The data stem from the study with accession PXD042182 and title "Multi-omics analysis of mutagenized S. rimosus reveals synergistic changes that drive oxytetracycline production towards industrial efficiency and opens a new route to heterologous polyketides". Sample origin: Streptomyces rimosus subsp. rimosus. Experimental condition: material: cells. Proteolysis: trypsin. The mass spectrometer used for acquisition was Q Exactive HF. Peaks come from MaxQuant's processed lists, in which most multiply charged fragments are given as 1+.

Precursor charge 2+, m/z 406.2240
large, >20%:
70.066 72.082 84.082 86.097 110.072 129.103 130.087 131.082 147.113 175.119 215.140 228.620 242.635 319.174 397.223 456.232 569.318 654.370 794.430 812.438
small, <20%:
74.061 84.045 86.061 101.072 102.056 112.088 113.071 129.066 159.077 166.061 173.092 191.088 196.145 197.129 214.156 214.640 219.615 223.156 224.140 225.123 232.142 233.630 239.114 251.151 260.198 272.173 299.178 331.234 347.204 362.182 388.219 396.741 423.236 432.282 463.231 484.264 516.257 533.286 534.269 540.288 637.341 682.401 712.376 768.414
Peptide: ELLHSGR (almost certain)
PTMs: none; Chemical formula: C34H58N12O11; Calculated mass: 810.4348 Da; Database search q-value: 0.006; Protein match: non-specific serine/threonine protein kinase (pknB1, A0ABY3Z2C0); Organism: Streptomyces rimosus
Peak assignments: 86.10 (imm(L/I)) | 319.17 (y3) | 110.07 (imm(H)) | 569.32 (y5) | 456.23 (y4) | 215.14 (a2) | 228.62 (y4^2+) | 175.12 (y1) | 397.22 (precursor-H2O^2+) | 251.15 (int LH) | 112.09 (imm(R-NH3)) | 219.62 (y4-H2O^2+) | 682.40 (y6) | 84.05 (imm(E-H2O)) | 102.06 (a1) | 232.14 (y2) | 225.12 (b2-H2O) | 223.16 (int LH-CO)